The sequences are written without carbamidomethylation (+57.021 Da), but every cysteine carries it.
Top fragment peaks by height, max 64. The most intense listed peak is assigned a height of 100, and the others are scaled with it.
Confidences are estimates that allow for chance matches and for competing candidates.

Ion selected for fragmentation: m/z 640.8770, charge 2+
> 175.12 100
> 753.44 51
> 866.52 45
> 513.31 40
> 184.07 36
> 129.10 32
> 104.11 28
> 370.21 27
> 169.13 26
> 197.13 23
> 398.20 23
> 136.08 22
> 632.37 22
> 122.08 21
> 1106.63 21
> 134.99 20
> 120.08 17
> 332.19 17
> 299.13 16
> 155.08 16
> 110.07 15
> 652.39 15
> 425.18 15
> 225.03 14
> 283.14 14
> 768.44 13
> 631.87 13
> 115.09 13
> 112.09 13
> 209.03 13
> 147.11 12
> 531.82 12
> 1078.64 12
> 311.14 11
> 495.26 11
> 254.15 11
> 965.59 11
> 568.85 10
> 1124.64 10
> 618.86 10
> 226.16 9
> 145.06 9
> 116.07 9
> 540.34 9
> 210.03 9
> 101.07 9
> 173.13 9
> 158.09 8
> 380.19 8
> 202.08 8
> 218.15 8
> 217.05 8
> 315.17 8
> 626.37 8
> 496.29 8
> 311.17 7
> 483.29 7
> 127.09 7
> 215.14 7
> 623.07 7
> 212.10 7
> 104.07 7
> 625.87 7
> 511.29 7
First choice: SGGPVLTRPLQR (prob. 0.99)
Precursor mass error: +2.6 ppm
Explained intensity: 63%
Bonds covered: 7 of 11
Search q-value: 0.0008
Precursor neutral mass: 1279.739 Da
Order not fixed by the main ion series: S1-G2, T7-R8, P9-Q11
Fragment assignments: 175.12 = y1 | 753.44 = y6-NH3 | 866.52 = y7-NH3 | 513.31 = y4 | 184.07 = b3-H2O | 370.21 = a5 | 169.13 = internal-PV-CO | 197.13 = internal-PV | 398.20 = b5 | 632.37 = p-NH3^2 | 1106.63 = b11 | 299.13 = b4 | 155.08 = internal-GP | 652.39 = y5-NH3 | 768.44 = b8 | 631.87 = p-H2O^2 | 112.09 = immonium R-NH3 | 531.82 = y9-NH3^2 | 1078.64 = a11 | 254.15 = internal-GPV | 965.59 = y8-NH3 | 568.85 = y10^2 | 145.06 = b2 | 540.34 = y9^2 | 101.07 = immonium Q | 158.09 = y1-NH3 | 380.19 = b5-H2O | 202.08 = b3 | 496.29 = y4-NH3 | 311.17 = internal-GGPV | 483.29 = y8-NH3^2 | 127.09 = internal-GP-CO | 215.14 = internal-LT | 212.10 = internal-GGP | 511.29 = b6

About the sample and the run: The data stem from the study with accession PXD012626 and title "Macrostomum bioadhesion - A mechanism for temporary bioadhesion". The specimen is from Macrostomum lignano. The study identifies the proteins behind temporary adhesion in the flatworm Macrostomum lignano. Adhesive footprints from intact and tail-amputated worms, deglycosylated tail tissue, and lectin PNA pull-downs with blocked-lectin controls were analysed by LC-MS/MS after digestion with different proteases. Sample details: strain: DV1. Protease for the digest: trypsin. Fragmentation was carried out by HCD, with Q Exactive as the instrument.